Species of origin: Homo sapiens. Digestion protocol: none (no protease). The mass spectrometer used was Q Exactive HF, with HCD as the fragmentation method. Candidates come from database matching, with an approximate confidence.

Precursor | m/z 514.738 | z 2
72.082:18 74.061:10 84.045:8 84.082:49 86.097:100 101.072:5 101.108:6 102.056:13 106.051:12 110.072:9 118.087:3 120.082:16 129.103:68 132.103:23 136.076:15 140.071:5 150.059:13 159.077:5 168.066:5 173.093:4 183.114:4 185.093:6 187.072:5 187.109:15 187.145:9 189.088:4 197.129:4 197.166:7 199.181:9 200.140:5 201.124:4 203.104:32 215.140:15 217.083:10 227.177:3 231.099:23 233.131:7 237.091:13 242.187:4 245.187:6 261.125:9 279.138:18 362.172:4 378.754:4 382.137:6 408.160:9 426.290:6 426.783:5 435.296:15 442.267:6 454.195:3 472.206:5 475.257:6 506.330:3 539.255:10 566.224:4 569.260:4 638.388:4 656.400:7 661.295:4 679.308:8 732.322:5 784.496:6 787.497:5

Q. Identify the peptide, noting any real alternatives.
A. TETGTPYM[Oxidation]L (confidence 0.99)

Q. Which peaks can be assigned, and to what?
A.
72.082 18 unknown
74.061 10 a1
84.045 8 immonium E-H2O
84.082 49 unknown
86.097 100 immonium L/I
101.072 5 unknown
101.108 6 unknown
102.056 13 immonium E
106.051 12 unknown
110.072 9 unknown
118.087 3 unknown
120.082 16 unknown
129.103 68 unknown
132.103 23 y1
136.076 15 immonium Y
140.071 5 unknown
150.059 13 unknown
159.077 5 unknown
168.066 5 unknown
173.093 4 unknown
183.114 4 unknown
185.093 6 unknown
187.072 5 unknown
187.109 15 unknown
187.145 9 unknown
189.088 4 unknown
197.129 4 unknown
197.166 7 unknown
199.181 9 unknown
200.140 5 unknown
201.124 4 unknown
203.104 32 a2
215.140 15 y2-CH4SO
217.083 10 unknown
227.177 3 unknown
231.099 23 b2
233.131 7 unknown
237.091 13 unknown
242.187 4 unknown
245.187 6 unknown
261.125 9 y2-H2O
279.138 18 y2
362.172 4 TPY internal
378.754 4 unknown
382.137 6 unknown
408.160 9 PYM[Oxidation] internal
426.290 6 unknown
426.783 5 unknown
435.296 15 unknown
442.267 6 unknown
454.195 3 unknown
472.206 5 b5-H2O
475.257 6 y4-CH4SO
506.330 3 unknown
539.255 10 y4
566.224 4 unknown
569.260 4 b6-H2O
638.388 4 unknown
656.400 7 unknown
661.295 4 unknown
679.308 8 y6-H2O
732.322 5 b7-H2O
784.496 6 unknown
787.497 5 unknown